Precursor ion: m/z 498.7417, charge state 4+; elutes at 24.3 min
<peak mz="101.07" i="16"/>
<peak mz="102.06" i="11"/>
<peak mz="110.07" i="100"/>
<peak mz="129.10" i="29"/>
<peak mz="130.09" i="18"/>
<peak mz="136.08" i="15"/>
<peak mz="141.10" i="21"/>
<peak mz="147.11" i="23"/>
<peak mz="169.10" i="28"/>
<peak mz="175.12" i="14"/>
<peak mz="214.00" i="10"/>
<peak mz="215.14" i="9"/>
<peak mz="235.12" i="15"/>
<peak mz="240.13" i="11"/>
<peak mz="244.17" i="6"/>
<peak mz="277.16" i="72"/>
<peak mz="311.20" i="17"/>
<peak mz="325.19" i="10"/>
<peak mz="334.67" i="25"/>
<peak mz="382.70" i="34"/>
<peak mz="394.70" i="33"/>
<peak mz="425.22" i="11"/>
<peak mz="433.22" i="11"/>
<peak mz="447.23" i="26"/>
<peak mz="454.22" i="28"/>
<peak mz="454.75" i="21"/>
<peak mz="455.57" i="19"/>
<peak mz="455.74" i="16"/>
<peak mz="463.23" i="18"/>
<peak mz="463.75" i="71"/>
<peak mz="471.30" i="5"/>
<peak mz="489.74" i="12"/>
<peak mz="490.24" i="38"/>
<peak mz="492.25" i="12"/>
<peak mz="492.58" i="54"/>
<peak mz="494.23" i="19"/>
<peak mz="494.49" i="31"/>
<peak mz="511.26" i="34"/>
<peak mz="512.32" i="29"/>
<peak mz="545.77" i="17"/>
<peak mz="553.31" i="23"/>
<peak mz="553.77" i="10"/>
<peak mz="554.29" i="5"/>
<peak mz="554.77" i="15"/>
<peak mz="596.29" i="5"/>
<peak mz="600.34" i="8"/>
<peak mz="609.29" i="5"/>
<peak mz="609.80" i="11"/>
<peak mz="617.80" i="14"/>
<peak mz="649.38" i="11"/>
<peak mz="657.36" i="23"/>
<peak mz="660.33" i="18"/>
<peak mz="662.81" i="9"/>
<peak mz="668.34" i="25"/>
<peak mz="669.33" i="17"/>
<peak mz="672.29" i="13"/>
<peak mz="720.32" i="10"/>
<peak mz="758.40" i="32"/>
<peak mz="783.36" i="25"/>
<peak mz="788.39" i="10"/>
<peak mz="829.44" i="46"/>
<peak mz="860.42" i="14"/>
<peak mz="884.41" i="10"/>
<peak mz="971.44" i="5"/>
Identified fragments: 147.11 [y_1] | 553.31 [y_4] | 277.16 [y_4++] | 668.34 [y_5] | 334.67 [y_5++] | 783.36 [y_6] | 884.41 [y_7] | 971.44 [y_8] | 672.29 [y_11++] | 512.32 [b_4] | 649.38 [b_5] | 325.19 [b_5++] | 382.70 [b_6++] | 447.23 [b_7++] | 511.26 [b_8++] | 554.77 [b_9++] | 662.81 [b_11++] | 720.32 [b_12++] | 129.10 [y_1-H2O] | 130.09 [y_1-NH3] | 545.77 [b_9-H2O++] | 596.29 [b_10-H2O++] | 102.06 [a_1] | 494.23 [parent-H2O++++] | 494.49 [parent-NH3++++] | 101.07 [immonium Q] | 110.07 [immonium H] | 136.08 [immonium Y]
Proposed sequence: ERLLHDEQSTDDSRYK
Conf.: 0.99
Molecular formula: C82H130N26O32 | Precursor mass error: +1.6 ppm | Share of listed intensity explained: 49% | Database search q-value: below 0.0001 | Protein match: Girdin (Ccdc88a, Q5SNZ0) | Position in protein: 940-955 | Stretches of unproven order: E1-L4, S13-Y15
Likely co-fragmented peptide: APATGPVAADK, charge 2, m/z 499.27; its peaks: 169.10 [b_2] | 240.13 [b_3] | 657.36 [y_7] | 758.40 [y_8] | 829.44 [y_9]

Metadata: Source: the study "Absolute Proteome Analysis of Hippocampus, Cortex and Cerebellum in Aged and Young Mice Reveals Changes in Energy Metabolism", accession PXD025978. Source organism: Mus musculus. Recorded for this sample: strain: C57BL/10J; extract: SDS lysate, MED FASP LysC and trypsin digest. Enzymatic digestion was performed using trypsin. Fragmentation was carried out by HCD, with Q Exactive HF as the instrument.